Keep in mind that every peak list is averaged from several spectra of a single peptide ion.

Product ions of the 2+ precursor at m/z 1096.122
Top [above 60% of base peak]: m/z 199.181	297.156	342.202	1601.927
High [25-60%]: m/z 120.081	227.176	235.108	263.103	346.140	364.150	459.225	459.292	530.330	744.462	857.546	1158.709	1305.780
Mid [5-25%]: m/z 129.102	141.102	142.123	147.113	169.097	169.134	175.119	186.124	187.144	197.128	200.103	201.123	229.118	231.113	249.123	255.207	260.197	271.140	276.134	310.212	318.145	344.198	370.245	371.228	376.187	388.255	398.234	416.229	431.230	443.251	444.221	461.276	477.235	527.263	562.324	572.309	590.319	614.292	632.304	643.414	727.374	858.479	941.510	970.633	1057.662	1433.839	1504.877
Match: LLDFTPAQFTSLLTLAAQLK
P(correct): 0.99
Modifications: none | Elemental formula: C103H167N23O29 | Monoisotopic mass: 2190.2300 Da | Explained intensity: 79% | Bond coverage: 17 of 19 | Protein: Ornithine carbamoyltransferase subunit F (argF, P06960)
Marked peaks: {"147.113": "y1 +K", "260.197": "y2 +L", "388.255": "y3 +Q", "459.292": "y4 +A", "530.330": "y5 +A", "643.414": "y6 +L", "744.462": "y7 +T", "857.546": "y8 +L", "970.633": "y9 +L", "1057.662": "y10 +S", "1158.709": "y11 +T", "1305.780": "y12 +F", "1433.839": "y13 +Q", "1504.877": "y14 +A", "1601.927": "y15 +P", "227.176": "b2 +LL", "342.202": "b3 +D", "590.319": "b5 +FT", "129.102": "y1-H2O", "370.245": "y3-H2O", "371.228": "y3-NH3", "572.309": "b5-H2O", "199.181": "a2", "562.324": "a5", "141.102": "int(PA-CO)", "169.097": "int(PA)", "200.103": "int(AQ)", "201.123": "int(SL)", "229.118": "int(LD)", "231.113": "int(FT-H2O)", "235.108": "int(DF-CO)", "249.123": "int(FT)", "263.103": "int(DF)", "271.140": "int(AAQ)", "276.134": "int(QF)", "297.156": "int(PAQ)", "346.140": "int(DFT-H2O)", "364.150": "int(DFT)", "376.187": "int(LDF)", "444.221": "int(PAQF)", "477.235": "int(LDFT)", "632.304": "int(PAQFTS)", "120.081": "immonium F"}

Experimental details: Source organism: Escherichia coli. Fragment ions were generated by HCD.